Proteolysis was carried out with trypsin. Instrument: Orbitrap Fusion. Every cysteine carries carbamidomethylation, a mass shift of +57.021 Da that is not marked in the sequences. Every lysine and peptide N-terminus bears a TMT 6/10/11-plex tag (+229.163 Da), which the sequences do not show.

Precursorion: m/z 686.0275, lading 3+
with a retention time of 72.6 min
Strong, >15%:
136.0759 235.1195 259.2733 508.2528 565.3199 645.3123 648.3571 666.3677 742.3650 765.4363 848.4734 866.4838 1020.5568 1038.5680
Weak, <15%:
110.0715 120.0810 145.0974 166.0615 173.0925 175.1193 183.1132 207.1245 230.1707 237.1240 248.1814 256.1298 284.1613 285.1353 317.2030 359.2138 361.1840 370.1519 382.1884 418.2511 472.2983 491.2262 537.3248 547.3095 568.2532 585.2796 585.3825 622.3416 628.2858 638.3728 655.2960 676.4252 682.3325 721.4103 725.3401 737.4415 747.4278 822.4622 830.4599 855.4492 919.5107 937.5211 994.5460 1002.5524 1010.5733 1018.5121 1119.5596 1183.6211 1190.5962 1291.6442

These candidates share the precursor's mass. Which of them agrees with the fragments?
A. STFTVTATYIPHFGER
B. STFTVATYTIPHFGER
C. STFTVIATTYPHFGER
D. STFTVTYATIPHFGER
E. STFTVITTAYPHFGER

STFTVTATYIPHFGER, option A. For the b and y ions, the match counts are 18 for A, 14 for B, 11 for C, 14 for D and 11 for E.

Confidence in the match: near certain
Fragment annotation:
* 110.0715 = Imm-H
* 120.0810 = Imm-F
* 136.0759 = Imm-Y
* 145.0974 = int(TA-CO)
* 173.0925 = int(TA)
* 175.1193 = y1
* 207.1245 = int(PH-CO)
* 230.1707 = intact tag
* 235.1195 = int(PH)
* 285.1353 = int(HF)
* 317.2030 = b1
* 361.1840 = y3
* 382.1884 = int(PHF)
* 418.2511 = b2
* 491.2262 = y4-NH3
* 508.2528 = y4
* 537.3248 = a3
* 547.3095 = b3-H2O
* 565.3199 = b3
* 568.2532 = int(PHFGE)
* 628.2858 = y5-NH3
* 638.3728 = a4
* 645.3123 = y5
* 648.3571 = b4-H2O
* 666.3677 = b4
* 725.3401 = y6-NH3
* 737.4415 = a5
* 742.3650 = y6
* 747.4278 = b5-H2O
* 765.4363 = b5
* 848.4734 = b6-H2O
* 855.4492 = y7
* 866.4838 = b6
* 919.5107 = b7-H2O
* 937.5211 = b7
* 1010.5733 = a8
* 1018.5121 = y8
* 1020.5568 = b8-H2O
* 1038.5680 = b8
* 1119.5596 = y9
* 1183.6211 = b9-H2O
* 1190.5962 = y10
* 1291.6442 = y11